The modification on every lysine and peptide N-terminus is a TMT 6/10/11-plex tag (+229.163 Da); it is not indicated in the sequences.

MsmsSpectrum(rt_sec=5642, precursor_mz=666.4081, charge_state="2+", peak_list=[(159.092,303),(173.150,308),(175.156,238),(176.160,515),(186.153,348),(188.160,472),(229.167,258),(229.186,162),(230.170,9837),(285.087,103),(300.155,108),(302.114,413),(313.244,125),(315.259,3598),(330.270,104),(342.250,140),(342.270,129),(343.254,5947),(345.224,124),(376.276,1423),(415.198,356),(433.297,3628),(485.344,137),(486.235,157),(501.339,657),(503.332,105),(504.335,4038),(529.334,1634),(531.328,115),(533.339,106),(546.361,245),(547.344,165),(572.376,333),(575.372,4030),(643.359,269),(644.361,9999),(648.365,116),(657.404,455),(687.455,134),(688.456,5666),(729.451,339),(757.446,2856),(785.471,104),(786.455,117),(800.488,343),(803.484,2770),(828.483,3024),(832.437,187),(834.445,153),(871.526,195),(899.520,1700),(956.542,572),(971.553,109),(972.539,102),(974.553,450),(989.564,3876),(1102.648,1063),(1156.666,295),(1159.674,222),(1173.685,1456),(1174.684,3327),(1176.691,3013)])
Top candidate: LWDLAAGK
Chance of being right: 99%
Mods: only the fixed ones
Precursor mass error: +0.1 ppm
Intensity explained: 82%
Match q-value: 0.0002
Observed mass: 1330.802 Da
Order taken from the database: none
Assigned peaks: 159.092 (imm. W), 230.170 (tag ion), 300.155 (int(DLA)), 302.114 (int(WD)), 315.259 (a1), 343.254 (b1), 376.276 (y1), 415.198 (int(WDL)), 433.297 (y2), 486.235 (int(WDLA)), 501.339 (a2), 504.335 (y3), 529.334 (b2), 575.372 (y4), 644.361 (b3), 657.404 (precursor-H2O++), 688.456 (y5), 729.451 (a4), 757.446 (b4), 785.471 (y6-H2O), 786.455 (y6-NH3), 800.488 (a5), 803.484 (y6), 828.483 (b5), 871.526 (a6), 899.520 (b6), 956.542 (b7), 971.553 (y7-H2O), 972.539 (y7-NH3), 989.564 (y7)

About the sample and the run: This sample is of Drosophila melanogaster origin. Sample details: run type: fraction series; strain: w1118; material: thorax (skeletal muscle), male; mixed conditions: age 1 week and 8 weeks; fraction: 12. Enzyme used for proteolysis: trypsin. The mass spectrometer used was Orbitrap Fusion, with HCD as the fragmentation method.